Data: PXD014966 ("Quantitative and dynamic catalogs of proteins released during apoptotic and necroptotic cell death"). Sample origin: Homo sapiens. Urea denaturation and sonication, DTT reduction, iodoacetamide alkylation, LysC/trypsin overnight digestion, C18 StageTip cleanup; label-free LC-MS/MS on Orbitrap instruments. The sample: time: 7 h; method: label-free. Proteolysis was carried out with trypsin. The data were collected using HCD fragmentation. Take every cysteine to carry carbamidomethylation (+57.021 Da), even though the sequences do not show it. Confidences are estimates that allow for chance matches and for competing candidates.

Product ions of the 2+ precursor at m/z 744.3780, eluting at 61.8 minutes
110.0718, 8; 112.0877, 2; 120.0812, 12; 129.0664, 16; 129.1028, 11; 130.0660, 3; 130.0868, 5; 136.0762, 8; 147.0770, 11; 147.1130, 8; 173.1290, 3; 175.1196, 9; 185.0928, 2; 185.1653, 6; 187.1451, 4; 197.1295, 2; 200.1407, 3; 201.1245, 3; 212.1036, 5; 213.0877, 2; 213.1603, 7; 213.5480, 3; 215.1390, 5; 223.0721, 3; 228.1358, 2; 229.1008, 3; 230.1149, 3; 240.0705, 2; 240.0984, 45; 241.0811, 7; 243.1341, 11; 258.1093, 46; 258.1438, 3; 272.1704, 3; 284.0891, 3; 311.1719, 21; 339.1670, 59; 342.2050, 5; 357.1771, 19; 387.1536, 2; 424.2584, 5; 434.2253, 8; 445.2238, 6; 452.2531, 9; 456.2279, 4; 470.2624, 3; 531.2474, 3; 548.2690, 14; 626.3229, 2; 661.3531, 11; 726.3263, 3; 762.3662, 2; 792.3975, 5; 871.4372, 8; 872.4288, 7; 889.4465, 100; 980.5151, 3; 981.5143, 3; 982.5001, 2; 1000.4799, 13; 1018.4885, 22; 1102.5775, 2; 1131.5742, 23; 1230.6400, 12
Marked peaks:
m/z 147.1130: y1
m/z 434.2253: y4
m/z 548.2690: y5
m/z 661.3531: y6
m/z 792.3975: y7
m/z 889.4465: y8
m/z 445.2238: y8^2+
m/z 1018.4885: y9
m/z 1131.5742: y10
m/z 1230.6400: y11
m/z 258.1093: b2
m/z 357.1771: b3
m/z 470.2624: b4
m/z 129.1028: y1-18
m/z 130.0868: y1-17
m/z 258.1438: y2-18
m/z 531.2474: y5-17
m/z 871.4372: y8-18
m/z 1000.4799: y9-18
m/z 240.0984: b2-18
m/z 241.0811: b2-17
m/z 339.1670: b3-18
m/z 452.2531: b4-18
m/z 230.1149: a2
m/z 185.1653: internal VL-28
m/z 200.1407: internal QV-28
m/z 213.1603: internal VL
m/z 215.1390: internal LE-28
m/z 228.1358: internal QV
m/z 229.1008: internal PM
m/z 243.1341: internal LE
m/z 342.2050: internal VLE
m/z 456.2279: internal PMLN
Rank 1: EQVLEPMLNGTEK, confident, 99%
Elemental formula: C63H106N16O23S
Calculated mass: 1486.7337 Da
Mass error: +5.2 ppm
Matched intensity: 76%
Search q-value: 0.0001
Species: Homo sapiens